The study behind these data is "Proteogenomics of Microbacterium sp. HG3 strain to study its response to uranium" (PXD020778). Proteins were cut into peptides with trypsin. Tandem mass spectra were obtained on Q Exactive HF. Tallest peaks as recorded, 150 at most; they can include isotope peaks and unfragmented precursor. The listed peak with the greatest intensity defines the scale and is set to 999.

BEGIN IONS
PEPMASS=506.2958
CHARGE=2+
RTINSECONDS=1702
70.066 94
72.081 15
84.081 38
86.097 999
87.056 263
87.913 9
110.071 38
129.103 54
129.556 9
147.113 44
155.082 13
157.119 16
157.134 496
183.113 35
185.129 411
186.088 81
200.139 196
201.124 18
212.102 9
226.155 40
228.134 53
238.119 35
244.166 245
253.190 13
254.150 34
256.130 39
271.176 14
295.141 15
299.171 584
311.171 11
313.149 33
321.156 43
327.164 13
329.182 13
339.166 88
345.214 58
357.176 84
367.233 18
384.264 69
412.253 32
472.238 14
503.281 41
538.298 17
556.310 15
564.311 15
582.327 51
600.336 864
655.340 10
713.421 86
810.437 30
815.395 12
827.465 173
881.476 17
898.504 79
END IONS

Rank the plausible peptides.
1) LANLPGTTPK, probability 99%

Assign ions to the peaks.
70.066 = immonium P | 84.081 = immonium K-NH3 | 86.097 = immonium L/I | 87.056 = immonium N | 129.103 = y1-H2O | 147.113 = y1 | 155.082 = internal PG | 157.134 = a2 | 185.129 = b2 | 186.088 = internal AN | 200.139 = internal NL-CO | 226.155 = y2-H2O | 228.134 = internal NL | 238.119 = internal PGT-H2O | 244.166 = y2 | 256.130 = internal PGT | 271.176 = a3 | 299.171 = b3 | 345.214 = y3 | 357.176 = internal PGTT | 412.253 = b4 | 503.281 = y5 | 582.327 = y6-H2O | 600.336 = y6 | 713.421 = y7 | 810.437 = y8-NH3 | 827.465 = y8 | 881.476 = y9-NH3 | 898.504 = y9

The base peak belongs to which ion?
m/z 86.097 represents immonium L/I, namely the immonium ion of leucine or isoleucine.